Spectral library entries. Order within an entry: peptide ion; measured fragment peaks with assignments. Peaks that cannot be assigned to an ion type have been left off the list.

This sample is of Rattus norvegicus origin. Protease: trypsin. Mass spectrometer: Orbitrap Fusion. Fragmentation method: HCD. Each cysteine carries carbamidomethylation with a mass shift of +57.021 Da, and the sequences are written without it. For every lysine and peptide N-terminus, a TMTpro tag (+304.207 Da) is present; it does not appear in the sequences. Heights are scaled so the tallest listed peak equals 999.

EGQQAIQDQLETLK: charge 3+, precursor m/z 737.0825
BEGIN PEAKS
305.214 | 242 [cleaved tag]
357.177 | 73 [internal IQD]
372.151 | 94 [internal QDQ]
434.257 | 226 [b1]
451.320 | 999 [y1]
491.278 | 83 [b2]
564.404 | 290 [y2]
619.337 | 265 [b3]
665.451 | 290 [y3]
747.395 | 302 [b4]
776.484 | 88 [y4-H2O]
790.439 | 55 [a5]
794.494 | 187 [y4]
818.433 | 704 [b5]
907.579 | 61 [y5]
931.516 | 358 [b6]
END PEAKS
Assignment confidence: almost certain, 99%

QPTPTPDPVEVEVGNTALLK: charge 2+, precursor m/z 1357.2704
BEGIN PEAKS
305.214 | 258 [cleaved tag]
405.278 | 173 [a1]
411.188 | 93 [internal PTPD]
433.273 | 999 [b1]
451.320 | 542 [y1]
530.324 | 50 [b2]
538.250 | 60 [internal PDPVE]
554.282 | 86 [internal PVEVE]
564.404 | 165 [y2]
609.288 | 66 [internal PTPTPD]
631.373 | 272 [b3]
677.487 | 107 [y3]
748.525 | 120 [y4]
829.475 | 145 [b5]
963.610 | 48 [y6]
1020.638 | 125 [y7]
1041.553 | 129 [b7]
1119.705 | 65 [y8]
1248.744 | 51 [y9]
END PEAKS
Assignment confidence: almost certain, 99%

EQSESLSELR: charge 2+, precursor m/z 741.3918
BEGIN PEAKS
158.092 | 122 [y1-NH3]
175.119 | 652 [y1]
199.071 | 60 [internal SE-H2O]
217.082 | 87 [internal SE]
271.176 | 165 [y2-NH3]
288.203 | 999 [y2]
305.214 | 129 [cleaved tag]
330.166 | 55 [internal ESL]
406.262 | 115 [a1]
417.245 | 47 [y3]
434.257 | 323 [b1]
504.277 | 87 [y4]
562.315 | 163 [b2]
617.361 | 74 [y5]
649.347 | 71 [b3]
686.383 | 49 [y6-H2O]
704.393 | 386 [y6]
732.385 | 93 [precursor-H2O²⁺]
750.394 | 46 [a4]
778.389 | 196 [b4]
833.435 | 63 [y7]
847.411 | 119 [b5-H2O]
865.421 | 247 [b5]
920.467 | 155 [y8]
960.494 | 55 [b6-H2O]
978.505 | 99 [b6]
1030.514 | 65 [y9-H2O]
1031.500 | 67 [y9-NH3]
1047.524 | 55 [b7-H2O]
1048.526 | 298 [y9]
1065.538 | 85 [b7]
1176.568 | 67 [b8-H2O]
1177.568 | 95 [b8-H2O isotope]
1194.578 | 133 [b8]
END PEAKS
Assignment confidence: almost certain, 99%

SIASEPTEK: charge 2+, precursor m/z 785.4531
BEGIN PEAKS
305.215 | 780 [cleaved tag]
364.252 | 132 [a1]
392.247 | 725 [b1]
451.320 | 674 [y1]
477.336 | 191 [a2]
487.319 | 84 [b2-H2O]
505.330 | 400 [b2]
576.368 | 259 [b3]
580.361 | 137 [y2]
635.405 | 83 [a4]
663.399 | 331 [b4]
681.410 | 120 [y3]
774.431 | 105 [b5-H2O]
776.946 | 96 [precursor-NH3²⁺]
778.463 | 999 [y4]
792.440 | 386 [b5]
994.536 | 116 [y6]
1065.574 | 110 [y7]
END PEAKS
Assignment confidence: almost certain, 99%

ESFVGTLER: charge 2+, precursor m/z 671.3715
BEGIN PEAKS
158.092 | 151 [y1-NH3]
175.119 | 999 [y1]
287.135 | 149 [y2-NH3]
305.215 | 545 [cleaved tag]
406.262 | 138 [a1]
417.246 | 124 [y3]
434.257 | 287 [b1]
500.285 | 109 [y4-H2O]
501.267 | 100 [y4-NH3]
518.292 | 100 [y4]
521.288 | 138 [b2]
575.316 | 153 [y5]
668.359 | 351 [b3]
767.426 | 264 [b4]
824.447 | 204 [b5]
907.481 | 116 [b6-H2O]
908.483 | 514 [y8]
925.493 | 180 [b6]
END PEAKS
Assignment confidence: almost certain, 99%

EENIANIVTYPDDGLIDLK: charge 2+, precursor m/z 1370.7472
BEGIN PEAKS
136.076 | 83 [immonium Y]
305.215 | 528 [cleaved tag]
434.257 | 384 [b1]
451.320 | 999 [y1]
563.300 | 237 [b2]
564.404 | 479 [y2]
649.347 | 148 [a3]
677.342 | 527 [b3]
679.430 | 305 [y3]
762.430 | 240 [a4]
790.426 | 236 [b4]
792.516 | 144 [y4]
861.462 | 157 [b5]
962.615 | 139 [y6]
975.506 | 477 [b6]
1088.594 | 135 [b7]
1089.595 | 187 [y17²⁺]
1270.698 | 134 [b9-H2O]
1289.719 | 182 [y9]
1290.727 | 200 [y9 isotope]
END PEAKS
Assignment confidence: almost certain, 99%